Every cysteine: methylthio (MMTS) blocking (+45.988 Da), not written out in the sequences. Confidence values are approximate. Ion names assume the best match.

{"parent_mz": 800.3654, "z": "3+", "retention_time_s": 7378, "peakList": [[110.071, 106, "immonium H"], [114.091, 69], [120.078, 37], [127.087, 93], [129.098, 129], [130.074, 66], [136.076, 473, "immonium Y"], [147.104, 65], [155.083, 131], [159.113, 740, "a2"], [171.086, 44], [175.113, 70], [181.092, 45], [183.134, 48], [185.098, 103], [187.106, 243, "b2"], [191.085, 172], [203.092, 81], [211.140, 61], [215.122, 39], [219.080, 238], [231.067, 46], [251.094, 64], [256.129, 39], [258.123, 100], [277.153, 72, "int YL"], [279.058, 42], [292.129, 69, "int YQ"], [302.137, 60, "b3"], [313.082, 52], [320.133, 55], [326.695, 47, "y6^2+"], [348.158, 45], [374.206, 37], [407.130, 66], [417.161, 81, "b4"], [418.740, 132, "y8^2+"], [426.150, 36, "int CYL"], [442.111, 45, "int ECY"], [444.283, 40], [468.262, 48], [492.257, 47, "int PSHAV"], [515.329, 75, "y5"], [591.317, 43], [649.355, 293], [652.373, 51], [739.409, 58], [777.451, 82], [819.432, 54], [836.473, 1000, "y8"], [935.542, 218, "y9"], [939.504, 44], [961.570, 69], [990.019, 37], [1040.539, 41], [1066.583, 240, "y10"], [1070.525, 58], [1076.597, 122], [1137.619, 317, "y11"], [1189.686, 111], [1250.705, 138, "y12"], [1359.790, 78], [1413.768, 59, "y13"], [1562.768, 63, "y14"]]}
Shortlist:
1. SVDDYQECYLAMVPSHAVVAR, near certain
Elemental formula: C103H159N27O33S3
Monoisotopic mass: 2398.0756 Da
Intensity explained: 57%
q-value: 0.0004
Source protein: Serotransferrin (TF, Q29443)
Species: Bos taurus
Residues whose order the peaks leave open: S1-V2, Y5-E7, P14-S15, A17-R21
Likely co-fragmented peptide: M[+15.9949]ATTTSTDNTGLLDALKPLYEK [z=3] - b2 219.080, y5 649.355, y6 777.451, y8 961.570, y9 1076.597, y10 1189.686, y12 1359.790

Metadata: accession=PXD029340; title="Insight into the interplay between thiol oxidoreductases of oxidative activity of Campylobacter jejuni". In terms of species, the sample is from Campylobacter jejuni subsp. jejuni 81116. Sample details: strain: 81116; genome: CP000814; material: cells; extract: periplasmic proteins (osmotic shock, TCA precipitation); medium: BHI with 5% fetal bovine serum; time: 16-18 h; setting: microaerobic, 37 °C. Cleaved with trypsin. Acquisition instrument: Q Exactive.